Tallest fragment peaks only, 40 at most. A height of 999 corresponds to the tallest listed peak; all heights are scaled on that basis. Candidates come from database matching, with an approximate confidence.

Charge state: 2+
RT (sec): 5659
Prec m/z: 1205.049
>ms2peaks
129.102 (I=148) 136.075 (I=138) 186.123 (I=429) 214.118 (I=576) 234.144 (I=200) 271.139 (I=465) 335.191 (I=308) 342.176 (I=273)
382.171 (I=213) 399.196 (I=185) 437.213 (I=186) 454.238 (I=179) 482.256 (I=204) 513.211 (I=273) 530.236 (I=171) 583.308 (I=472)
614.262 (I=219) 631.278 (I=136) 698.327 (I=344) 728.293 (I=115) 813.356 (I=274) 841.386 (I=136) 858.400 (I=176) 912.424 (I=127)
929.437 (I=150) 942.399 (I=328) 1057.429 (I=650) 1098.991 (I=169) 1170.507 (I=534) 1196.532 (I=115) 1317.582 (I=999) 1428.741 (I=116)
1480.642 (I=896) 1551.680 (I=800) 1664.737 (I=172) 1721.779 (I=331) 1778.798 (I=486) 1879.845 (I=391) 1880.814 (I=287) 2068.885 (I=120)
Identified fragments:
1317.582,y11
1480.642,y12
1551.680,y13
1057.429,y9
214.118,b2
1170.507,y10
1778.798,y16
583.308,y5
271.139,b3
186.123,a2
1879.845,y17
698.327,y6
1721.779,y15
942.399,y8
335.191,y3
813.356,y7
342.176,b4
513.211,b6-NH3
614.262,b7-NH3
382.171,b5-NH3
482.256,y4
234.144,y2
399.196,b5
858.400,b10
1664.737,y14
530.236,b6
929.437,b11
129.102,y1-H2O
136.075,imm. Y
631.278,b7
841.386,b10-NH3
912.424,b11-NH3
728.293,b9-NH3
1196.532,p-NH3++
Candidates, best first:
* NVGAGMTGGLAYFLDEDDTFTSK - 0.99
Formula: C105H157N25O38S | Monoisotopic mass: 2408.0842 Da | Share of listed intensity explained: 92% | Backbone bonds with an ion: 20 of 22 | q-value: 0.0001 | Residues the ladder does not order: N1-V2, S22-K23

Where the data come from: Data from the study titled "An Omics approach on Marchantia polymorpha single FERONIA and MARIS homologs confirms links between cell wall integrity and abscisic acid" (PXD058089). This one is from Marchantia polymorpha. The sample: run type: fraction series; material: thallus with rhizoids; pooled conditions: Tak-1, Tak-2, Mpfer-1, Mpmri-1; extract: strong cation exchange fractionation; fraction: SCX fraction 7. The sample was digested using trypsin. Setup: Q Exactive Plus, HCD.